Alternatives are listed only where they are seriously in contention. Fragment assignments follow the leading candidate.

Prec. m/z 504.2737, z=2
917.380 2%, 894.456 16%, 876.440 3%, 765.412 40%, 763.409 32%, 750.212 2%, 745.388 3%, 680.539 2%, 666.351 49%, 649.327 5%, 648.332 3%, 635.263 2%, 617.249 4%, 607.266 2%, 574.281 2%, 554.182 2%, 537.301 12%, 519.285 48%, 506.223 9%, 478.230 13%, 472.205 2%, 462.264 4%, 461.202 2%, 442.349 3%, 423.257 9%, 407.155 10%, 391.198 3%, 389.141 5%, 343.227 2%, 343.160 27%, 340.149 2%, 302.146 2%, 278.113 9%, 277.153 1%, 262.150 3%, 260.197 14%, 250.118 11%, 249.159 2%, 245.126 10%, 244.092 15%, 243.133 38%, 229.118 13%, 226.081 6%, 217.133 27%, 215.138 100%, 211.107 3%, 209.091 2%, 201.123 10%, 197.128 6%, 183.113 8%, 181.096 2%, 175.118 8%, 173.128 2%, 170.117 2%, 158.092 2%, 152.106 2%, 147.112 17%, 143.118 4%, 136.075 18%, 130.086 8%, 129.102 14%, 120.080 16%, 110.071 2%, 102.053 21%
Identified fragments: 147.11 y1 +K | 260.20 y2 +L | 423.26 y3 +Y | 537.30 y4 +N | 666.35 y5 +E | 765.41 y6 +V | 894.46 y7 +E | 243.13 b2 +LE | 129.10 y1-H2O | 130.09 y1-NH3 | 648.33 y5-H2O | 876.44 y7-H2O | 215.14 a2 | 201.12 internal EV-CO | 211.11 internal EV-H2O | 226.08 internal EN-H2O | 229.12 internal EV | 244.09 internal EN | 249.16 internal YL-CO | 250.12 internal NY-CO | 277.15 internal YL | 278.11 internal NY | 343.16 internal VEN | 391.20 internal NYL | 407.16 internal ENY | 472.21 internal EVEN | 506.22 internal VENY | 102.05 immonium E | 136.08 immonium Y
Best match: LEVENYLK, near certain
Mods: none
Molecular formula: C46H74N10O15
Calculated monoisotopic mass: 1006.5335 Da
Precursor error: -0.7 ppm
Explained intensity: 68%
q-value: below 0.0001
From protein: Asparagine synthetase domain-containing protein (HMPREF9195_00274, A0AA87TFI8)
Protein positions: 367-374
Precursor neutral mass: 1006.533 Da
Residues whose order the peaks leave open: none

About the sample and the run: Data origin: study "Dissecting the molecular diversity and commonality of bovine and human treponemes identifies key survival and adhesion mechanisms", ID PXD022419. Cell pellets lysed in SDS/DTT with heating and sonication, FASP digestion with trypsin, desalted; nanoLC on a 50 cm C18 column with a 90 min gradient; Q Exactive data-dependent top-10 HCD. The sample: material: cell pellet. Protease: trypsin. Spectrometer: Q Exactive.